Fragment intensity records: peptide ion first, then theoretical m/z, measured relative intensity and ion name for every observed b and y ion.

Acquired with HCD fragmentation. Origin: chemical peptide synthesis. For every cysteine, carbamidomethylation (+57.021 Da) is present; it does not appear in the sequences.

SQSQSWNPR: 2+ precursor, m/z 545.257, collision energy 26
216.098	58	b2
272.172	24	y2
303.130	10	b3
386.215	16	y3
431.188	2	b4
437.712	3	y7++
501.741	2	y8++
518.221	3	b5
572.294	15	y4
659.326	42	y5
787.385	21	y6
818.343	2	b7
874.417	100	y7

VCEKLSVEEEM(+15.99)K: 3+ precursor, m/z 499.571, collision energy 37
147.113	44	y1
260.106	45	b2
294.148	100	y2
341.142	3	y5++
389.149	24	b3
423.191	23	y3
473.239	3	b8++
517.244	8	b4
552.233	48	y4
554.781	14	y9++
619.303	12	y10++
630.328	16	b5
681.276	67	y5
717.360	49	b6
780.344	21	y6
816.428	8	b7
867.376	58	y7
945.471	3	b8
980.461	38	y8
1108.555	8	y9

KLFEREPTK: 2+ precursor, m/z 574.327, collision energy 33
147.113	12	y1
242.186	9	b2
248.160	4	y2
345.213	14	y3
389.255	2	b3
402.224	2	b6++
450.751	2	b7++
453.738	6	y7++
474.256	2	y4
501.274	8	b8++
510.280	23	y8++
518.297	2	b4
630.357	11	y5
674.398	4	b5
759.400	16	y6
803.441	12	b6
900.494	1	b7
906.468	100	y7
1001.541	12	b8
1019.552	65	y8

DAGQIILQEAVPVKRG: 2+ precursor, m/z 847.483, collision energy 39
187.071	74	b2
232.140	9	y2
244.093	23	b3
360.235	10	y3
372.151	97	b4
459.304	4	y4
485.235	46	b5
556.357	90	y5
598.320	10	b6
655.425	21	y6
711.404	2	b7
726.462	41	y7
855.505	44	y8
983.563	63	y9
1096.647	100	y10
1209.731	75	y11
1322.815	23	y12
1450.874	1	y13
1507.896	2	y14

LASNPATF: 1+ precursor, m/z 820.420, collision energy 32
166.086	4	y1
185.128	22	b2
267.134	47	y2
272.160	7	b3
338.171	5	y3
386.203	17	b4
435.224	100	y4
483.256	8	b5
549.267	6	y5
554.293	9	b6
655.341	6	b7

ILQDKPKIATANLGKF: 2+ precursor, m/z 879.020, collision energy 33
166.086	4	y1
227.175	61	b2
294.181	59	y2
351.203	56	y3
355.234	31	b3
464.287	20	y4
470.261	33	b4
578.330	17	y5
590.358	4	b11++
598.356	14	b5
644.393	13	y12++
647.380	20	b12++
649.367	11	y6
695.409	11	b6
701.906	5	y13++
703.922	12	b13++
732.433	9	b14++
750.414	16	y7
765.936	10	y14++
796.480	21	b15++
821.452	22	y8
822.478	31	y15++
823.504	12	b7
934.536	13	y9
936.588	20	b8
1007.625	17	b9
1062.631	7	y10
1108.672	6	b10
1159.683	100	y11
1179.710	13	b11
1287.778	15	y12
1293.753	25	b12
1402.805	14	y13
1406.837	19	b13
1463.858	22	b14